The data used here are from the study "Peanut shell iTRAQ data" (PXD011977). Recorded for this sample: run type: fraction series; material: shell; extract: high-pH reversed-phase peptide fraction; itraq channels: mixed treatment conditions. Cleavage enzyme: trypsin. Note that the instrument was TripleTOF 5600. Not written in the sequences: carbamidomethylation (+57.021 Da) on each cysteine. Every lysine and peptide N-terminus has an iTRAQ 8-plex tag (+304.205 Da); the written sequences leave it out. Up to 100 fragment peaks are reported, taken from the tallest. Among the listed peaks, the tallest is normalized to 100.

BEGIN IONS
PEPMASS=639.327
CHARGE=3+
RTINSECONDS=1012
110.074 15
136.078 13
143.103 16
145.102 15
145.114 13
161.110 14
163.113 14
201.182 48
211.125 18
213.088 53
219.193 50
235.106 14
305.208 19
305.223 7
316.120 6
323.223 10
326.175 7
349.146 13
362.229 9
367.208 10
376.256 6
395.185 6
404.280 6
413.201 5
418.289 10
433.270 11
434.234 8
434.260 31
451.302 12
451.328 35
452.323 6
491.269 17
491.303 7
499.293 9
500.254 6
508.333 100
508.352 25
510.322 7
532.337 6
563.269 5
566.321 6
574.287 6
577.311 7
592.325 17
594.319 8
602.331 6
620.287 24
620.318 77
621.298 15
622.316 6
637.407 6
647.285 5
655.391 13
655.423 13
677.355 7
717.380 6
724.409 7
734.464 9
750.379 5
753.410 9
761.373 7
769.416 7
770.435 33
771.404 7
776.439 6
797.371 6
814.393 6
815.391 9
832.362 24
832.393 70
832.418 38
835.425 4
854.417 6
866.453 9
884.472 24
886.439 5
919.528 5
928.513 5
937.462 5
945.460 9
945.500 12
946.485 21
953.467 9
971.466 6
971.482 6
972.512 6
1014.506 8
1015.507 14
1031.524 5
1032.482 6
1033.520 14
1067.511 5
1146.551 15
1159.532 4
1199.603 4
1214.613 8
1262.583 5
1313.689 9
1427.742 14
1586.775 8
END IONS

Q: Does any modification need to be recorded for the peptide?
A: Yes. To report: deamidation on N9.

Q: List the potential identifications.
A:
* EGEPDLSNN[Deamidated]FGK (confidence 85%)

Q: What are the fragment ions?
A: 413.201 -> internal PDLS, 434.234 -> y5-NH3^2, 434.260 -> b1, 491.269 -> b2, 491.303 -> y2-NH3, 508.333 -> y2, 592.325 -> a3, 620.318 -> b3, 655.391 -> y3, 717.380 -> b4, 753.410 -> y4-NH3, 770.435 -> y4, 814.393 -> b5-H2O, 832.393 -> b5, 884.472 -> y5, 945.500 -> b6, 1014.506 -> b7-H2O, 1146.551 -> b8, 1199.603 -> y8

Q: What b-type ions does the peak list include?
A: b1, b2, b3, b4, b5, b6 and b8.

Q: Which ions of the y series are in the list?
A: y2, y3, y4, y5 and y8.

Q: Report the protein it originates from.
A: Allergen Ara h 1, clone P41B (P43238), residues 402 to 413 (other genes whose proteins hold it: 3).

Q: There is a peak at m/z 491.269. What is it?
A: Assignment for m/z 491.269: b2, i.e. the first 2 residues (EG), charge 1+.